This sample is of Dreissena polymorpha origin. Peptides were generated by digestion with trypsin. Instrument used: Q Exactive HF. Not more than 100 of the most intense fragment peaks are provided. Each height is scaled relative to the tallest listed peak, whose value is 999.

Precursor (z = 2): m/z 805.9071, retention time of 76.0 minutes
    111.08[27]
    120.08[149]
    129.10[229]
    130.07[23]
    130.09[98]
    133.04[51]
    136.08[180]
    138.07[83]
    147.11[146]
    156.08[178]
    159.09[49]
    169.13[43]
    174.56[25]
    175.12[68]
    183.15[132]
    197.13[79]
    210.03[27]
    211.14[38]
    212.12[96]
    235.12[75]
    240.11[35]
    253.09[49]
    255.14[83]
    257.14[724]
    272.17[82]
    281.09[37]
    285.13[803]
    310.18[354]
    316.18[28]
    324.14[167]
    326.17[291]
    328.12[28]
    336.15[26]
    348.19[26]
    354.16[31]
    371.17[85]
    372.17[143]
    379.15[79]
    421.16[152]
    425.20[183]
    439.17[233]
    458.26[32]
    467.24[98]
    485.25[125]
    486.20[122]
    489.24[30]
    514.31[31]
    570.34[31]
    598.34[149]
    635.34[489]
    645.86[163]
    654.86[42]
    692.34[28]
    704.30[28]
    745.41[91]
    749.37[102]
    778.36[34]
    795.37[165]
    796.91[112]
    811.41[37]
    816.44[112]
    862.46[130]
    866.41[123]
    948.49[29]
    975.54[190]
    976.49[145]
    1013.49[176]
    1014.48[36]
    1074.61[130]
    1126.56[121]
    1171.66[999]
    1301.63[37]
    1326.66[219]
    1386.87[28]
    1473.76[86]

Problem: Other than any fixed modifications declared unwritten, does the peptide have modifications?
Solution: The answer is yes: carbamidomethylation on C8.

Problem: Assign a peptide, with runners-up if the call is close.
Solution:
#1 HFSLLFAC[Carbamidomethyl]PIDYK: 99%

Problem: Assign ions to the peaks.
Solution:
147.11  y1
310.18  y2
425.20  y3
635.34  y5
795.37  y6
866.41  y7
1126.56  y9
1326.66  y11
285.13  b2
372.17  b3
485.25  b4
598.34  b5
745.41  b6
816.44  b7
1301.63  b11
129.10  y1-H2O
130.09  y1-NH3
354.16  b3-H2O
467.24  b4-H2O
257.14  a2
570.34  a5
796.91  precursor-H2O 2+
183.15  int PI-CO
211.14  int PI
326.17  int PID
348.19  int FSL
371.17  int C[Carbamidomethyl]PI
379.15  int FAC[Carbamidomethyl]
486.20  int C[Carbamidomethyl]PID
489.24  int PIDY
120.08  imm(F)
133.04  imm(C(cam))
136.08  imm(Y)
Probably mixed in: WDHPVLLQYWPR/2 at m/z 805.42, with y1 175.12, y2 272.17, b3 439.17, y5 749.37, y6 862.46, y7 975.54, y8 1074.61, y9 1171.66